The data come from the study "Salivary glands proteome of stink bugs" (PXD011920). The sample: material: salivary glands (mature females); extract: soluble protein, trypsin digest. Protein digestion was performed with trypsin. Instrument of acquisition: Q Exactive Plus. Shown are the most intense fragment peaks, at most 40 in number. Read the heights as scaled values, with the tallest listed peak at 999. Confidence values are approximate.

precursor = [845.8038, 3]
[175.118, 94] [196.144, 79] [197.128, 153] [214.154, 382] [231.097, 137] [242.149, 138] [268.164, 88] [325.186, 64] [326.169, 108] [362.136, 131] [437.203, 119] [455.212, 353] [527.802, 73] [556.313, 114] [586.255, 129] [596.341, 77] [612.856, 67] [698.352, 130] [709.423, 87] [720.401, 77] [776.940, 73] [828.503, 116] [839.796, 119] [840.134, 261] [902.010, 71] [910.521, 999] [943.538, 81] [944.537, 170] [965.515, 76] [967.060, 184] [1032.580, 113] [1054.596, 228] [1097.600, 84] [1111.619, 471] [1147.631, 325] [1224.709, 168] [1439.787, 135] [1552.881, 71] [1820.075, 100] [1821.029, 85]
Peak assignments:
- y1 +R, 175.118
- y7, 828.503
- y9 +PE, 1054.596
- y9++, 527.802
- y10 +G, 1111.619
- y10++, 556.313
- y11 +L, 1224.709
- y11++, 612.856
- y13 +SQ, 1439.787
- y13++, 720.401
- y14 +L, 1552.881
- y14++, 776.940
- y17++ +PGI, 910.521
- y18++ +L, 967.060
- y19++ +M, 1032.580
- y21++ +TE, 1147.631
- b2 +QI, 242.149
- y17-NH3++, 902.010
- b3-H2O, 325.186
- b3-NH3, 326.169
- b4-NH3, 455.212
- b5-NH3, 586.255
- b6-H2O, 698.352
- b9-H2O, 965.515
- a2, 214.154
- prec-H2O+++, 839.796
- internal TE, 231.097
- internal LPG, 268.164
- internal TEM, 362.136
- internal PGILSQ, 596.341
- prec-H2O+++ M+1, 840.134
Ranked matches: {"QITEMLPGILSQLGPEGLNQLKR": "99%"}
Modifications: none; Calculated mass: 2534.3890 Da; Error: +0.2 ppm; Share of listed intensity explained: 85%; Bonds covered: 11 of 22; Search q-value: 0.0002; Order not fixed by the main ion series: Q1-I2, T3-E4, P7-I9, S11-Q12, P15-E16, G17-K22